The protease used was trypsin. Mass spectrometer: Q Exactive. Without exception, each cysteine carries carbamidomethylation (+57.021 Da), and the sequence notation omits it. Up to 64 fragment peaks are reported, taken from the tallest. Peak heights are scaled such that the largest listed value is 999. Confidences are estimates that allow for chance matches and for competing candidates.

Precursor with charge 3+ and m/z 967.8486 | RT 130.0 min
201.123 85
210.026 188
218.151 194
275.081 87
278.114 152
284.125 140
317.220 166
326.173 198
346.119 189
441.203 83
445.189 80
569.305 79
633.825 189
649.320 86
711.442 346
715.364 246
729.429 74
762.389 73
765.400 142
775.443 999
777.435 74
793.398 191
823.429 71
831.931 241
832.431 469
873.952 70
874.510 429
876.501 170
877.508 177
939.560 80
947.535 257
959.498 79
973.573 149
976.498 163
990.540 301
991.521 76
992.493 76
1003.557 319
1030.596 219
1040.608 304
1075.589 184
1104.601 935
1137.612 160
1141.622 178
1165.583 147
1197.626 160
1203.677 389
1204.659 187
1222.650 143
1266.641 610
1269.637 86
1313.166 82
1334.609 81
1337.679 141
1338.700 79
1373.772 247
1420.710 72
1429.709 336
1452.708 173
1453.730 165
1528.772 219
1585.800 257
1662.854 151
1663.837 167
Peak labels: 218.151 [y(2)]; 317.220 [y(3)]; 775.443 [y(7)]; 874.510 [y(8)]; 1003.557 [y(9)]; 1104.601 [y(10)]; 1203.677 [y(11)]; 1373.772 [y(13)]; 990.540 [b(9)]; 1137.612 [b(10)]; 569.305 [b(10)++]; 1266.641 [b(11)]; 633.825 [b(11)++]; 1429.709 [b(12)]; 715.364 [b(12)++]; 1528.772 [b(13)]; 1585.800 [b(14)]; 793.398 [b(14)++]; 201.123 [y(2)-NH3]; 711.442 [y(7)-CH4SO]; 939.560 [y(9)-CH4SO]; 1040.608 [y(10)-CH4SO]; 326.173 [int(EVP)]
Assignment: KLAYDTLNAFEYVGLVTEVPM[Oxidation]TIVAK
Match confidence: almost certain
PTMs: oxidation on M21
Chemical formula: C134H213N29O40S
Theoretical neutral mass: 2900.5245 Da
Precursor error: -0.2 ppm
Bond coverage: 13 of 25
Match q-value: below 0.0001
Observed mass: 2900.524 Da